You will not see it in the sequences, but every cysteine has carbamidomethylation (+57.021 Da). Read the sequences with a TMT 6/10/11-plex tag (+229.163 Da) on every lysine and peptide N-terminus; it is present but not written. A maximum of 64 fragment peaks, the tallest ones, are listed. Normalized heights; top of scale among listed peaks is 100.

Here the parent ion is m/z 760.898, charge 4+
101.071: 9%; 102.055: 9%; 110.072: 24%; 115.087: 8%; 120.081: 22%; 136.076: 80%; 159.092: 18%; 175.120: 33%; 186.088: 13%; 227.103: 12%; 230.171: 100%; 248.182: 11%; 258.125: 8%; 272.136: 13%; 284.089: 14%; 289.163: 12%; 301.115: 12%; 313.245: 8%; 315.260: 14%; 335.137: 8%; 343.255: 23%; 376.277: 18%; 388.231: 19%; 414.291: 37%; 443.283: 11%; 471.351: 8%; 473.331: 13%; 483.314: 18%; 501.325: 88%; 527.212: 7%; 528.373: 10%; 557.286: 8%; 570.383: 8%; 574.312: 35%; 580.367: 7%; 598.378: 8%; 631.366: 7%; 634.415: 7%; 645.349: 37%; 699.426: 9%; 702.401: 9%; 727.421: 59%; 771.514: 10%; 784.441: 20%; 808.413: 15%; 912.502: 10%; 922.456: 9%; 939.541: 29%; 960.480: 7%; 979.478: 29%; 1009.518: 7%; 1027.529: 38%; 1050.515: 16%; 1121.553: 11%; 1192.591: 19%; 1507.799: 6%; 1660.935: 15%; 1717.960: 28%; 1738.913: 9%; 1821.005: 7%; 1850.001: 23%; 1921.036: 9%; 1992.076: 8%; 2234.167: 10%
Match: IASPEGQDYLKGMAAAGNYAWVNR, near certain, 99%
Modified residues: only the fixed ones; Molecular formula: C130[13C]8H212N34[15N]2O39S; Bond coverage: 21 of 23; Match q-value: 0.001; Organism: Homo sapiens
Peak labels: Imm-Q at 101.071 | Imm-E at 102.055 | Imm-Y at 136.076 | Imm-W at 159.092 | y1 at 175.120 | int. GQ at 186.088 | int. PE at 227.103 | cleaved tag at 230.171 | int. AW at 258.125 | y2-NH3 at 272.136 | y2 at 289.163 | int. GQD at 301.115 | a1 at 315.260 | int. GNY at 335.137 | b1 at 343.255 | y3 at 388.231 | b2 at 414.291 | int. LK at 471.351 | a3 at 473.331 | b3-H2O at 483.314 | b3 at 501.325 | int. PEGQD at 527.212 | int. LKG at 528.373 | y4-NH3 at 557.286 | a4 at 570.383 | y4 at 574.312 | b4-H2O at 580.367 | b4 at 598.378 | int. YLK at 634.415 | y5 at 645.349 | a5 at 699.426 | b5 at 727.421 | b6 at 784.441 | y6 at 808.413 | b7 at 912.502 | y7 at 922.456 | y8 at 979.478 | b8-H2O at 1009.518 | b8 at 1027.529 | y9 at 1050.515 | y10 at 1121.553 | y11 at 1192.591 | b11 at 1660.935 | b12 at 1717.960

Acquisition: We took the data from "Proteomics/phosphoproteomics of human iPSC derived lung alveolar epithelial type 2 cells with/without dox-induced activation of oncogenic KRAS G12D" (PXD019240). The biological material was derived from Homo sapiens. Sample conditions: strain: iPSC line with NKX2-1 GFP and SFTPC tdTomato reporters; material: iPSC-derived alveolar epithelial type 2 cells; genotype: doxycycline-inducible KRAS G12D in AAVS1; extract: whole proteome; tmt mix: doxycycline vs vehicle. Digestion protease: trypsin. The peptides were measured on Q Exactive HF-X. The software merged each recognised isotope cluster into one peak at charge 1.